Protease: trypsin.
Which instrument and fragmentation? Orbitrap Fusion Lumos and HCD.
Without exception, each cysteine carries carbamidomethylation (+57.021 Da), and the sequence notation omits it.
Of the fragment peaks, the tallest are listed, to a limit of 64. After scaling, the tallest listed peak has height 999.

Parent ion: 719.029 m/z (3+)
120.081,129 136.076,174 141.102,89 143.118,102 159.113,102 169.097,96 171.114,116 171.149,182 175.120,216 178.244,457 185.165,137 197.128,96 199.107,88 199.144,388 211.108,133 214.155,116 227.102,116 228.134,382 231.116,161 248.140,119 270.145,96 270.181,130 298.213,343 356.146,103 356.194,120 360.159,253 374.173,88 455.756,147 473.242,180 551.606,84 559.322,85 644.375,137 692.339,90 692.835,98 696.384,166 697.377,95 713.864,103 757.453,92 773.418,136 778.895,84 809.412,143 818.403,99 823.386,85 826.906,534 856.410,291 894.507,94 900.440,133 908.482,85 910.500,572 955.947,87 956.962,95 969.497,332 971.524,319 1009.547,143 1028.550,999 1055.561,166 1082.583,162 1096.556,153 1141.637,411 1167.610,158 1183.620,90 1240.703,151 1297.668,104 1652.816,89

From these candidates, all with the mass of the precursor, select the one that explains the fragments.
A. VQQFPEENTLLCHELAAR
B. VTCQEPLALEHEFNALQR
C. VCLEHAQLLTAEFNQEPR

VQQFPEENTLLCHELAAR, choice A. b and y ions matched in the spectrum: 14 for A, 1 for B and 1 for C.

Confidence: confident, 99%
Fragment assignments: 826.91 y(14)^2 | 228.13 b(2) | 969.50 y(8) | 856.41 y(7) | 175.12 y(1) | 696.38 y(6) | 1082.58 y(9) | 211.11 b(2)-NH3 | 900.44 y(15)^2 | 120.08 Imm-F | 356.19 b(3) | 1297.67 y(11) | 713.86 y(12)^2 | 356.15 int. PEE | 818.40 y(14)-NH3^2 | 1183.62 y(10) | 1652.82 y(14) | 374.17 int. FPE | 955.95 y(16)-NH3^2 | 559.32 y(5)
Probably co-isolated: VVVIGGGNVAIDVAR, 2+, precursor 719.92. Ions: 199.14 b(2) | 298.21 b(3) | 644.38 y(6) | 971.52 y(10) | 1028.55 y(11) | 1141.64 y(12) | 1240.70 y(13)